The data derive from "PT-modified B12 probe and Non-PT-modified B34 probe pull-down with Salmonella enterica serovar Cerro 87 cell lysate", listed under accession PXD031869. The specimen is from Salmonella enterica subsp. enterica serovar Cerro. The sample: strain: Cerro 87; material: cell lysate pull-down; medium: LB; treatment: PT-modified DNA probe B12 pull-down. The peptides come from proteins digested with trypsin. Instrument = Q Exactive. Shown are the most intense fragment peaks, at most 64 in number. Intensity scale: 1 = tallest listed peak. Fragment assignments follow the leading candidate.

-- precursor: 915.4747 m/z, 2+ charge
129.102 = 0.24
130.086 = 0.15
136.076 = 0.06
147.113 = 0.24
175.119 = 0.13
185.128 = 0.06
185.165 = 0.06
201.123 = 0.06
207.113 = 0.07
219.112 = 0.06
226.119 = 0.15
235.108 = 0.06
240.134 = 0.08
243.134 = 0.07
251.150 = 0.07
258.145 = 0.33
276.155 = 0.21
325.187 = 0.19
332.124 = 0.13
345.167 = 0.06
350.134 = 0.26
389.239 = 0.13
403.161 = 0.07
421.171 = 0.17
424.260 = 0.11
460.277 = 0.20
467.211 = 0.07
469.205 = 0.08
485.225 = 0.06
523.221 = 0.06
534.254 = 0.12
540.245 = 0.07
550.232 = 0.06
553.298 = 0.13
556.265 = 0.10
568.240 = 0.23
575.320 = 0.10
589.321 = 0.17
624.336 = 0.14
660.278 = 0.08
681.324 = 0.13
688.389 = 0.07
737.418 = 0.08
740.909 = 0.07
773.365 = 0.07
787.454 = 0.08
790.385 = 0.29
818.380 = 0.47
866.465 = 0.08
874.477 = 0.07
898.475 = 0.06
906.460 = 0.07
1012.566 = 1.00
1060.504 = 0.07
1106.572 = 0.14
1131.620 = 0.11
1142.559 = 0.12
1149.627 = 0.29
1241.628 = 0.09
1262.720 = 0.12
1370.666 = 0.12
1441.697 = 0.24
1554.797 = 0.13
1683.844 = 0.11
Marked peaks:
mz,ion
147.11,y1
276.16,y2
389.24,y3
460.28,y4
589.32,y5
688.39,y6
787.45,y7
1012.57,y9
1149.63,y10
575.32,y10++
1262.72,y11
740.91,y13++
235.11,b2
350.13,b3
568.24,b5
681.32,b6
818.38,b7
1142.56,b10
1241.63,b11
1370.67,b12
1441.70,b13
1554.80,b14
1683.84,b15
129.10,y1-H2O
130.09,y1-NH3
258.15,y2-H2O
898.48,y8-NH3
1131.62,y10-H2O
332.12,b3-H2O
550.23,b5-H2O
207.11,a2
540.25,a5
790.39,a7
906.46,parent-H2O++
185.13,internal AL
219.11,internal FA
226.12,internal PQ
243.13,internal LE
251.15,internal LH
325.19,internal PQV
421.17,internal SDFA
553.30,internal PQVVE
624.34,internal PQVVEA
Proposed sequence: FSDFALHPQVVEALEK
Confidence in the match: 98%
Modifications: none | Theoretical neutral mass: 1828.9359 Da | Mass error: -0.6 ppm | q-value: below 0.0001 | Neutral mass: 1828.935 Da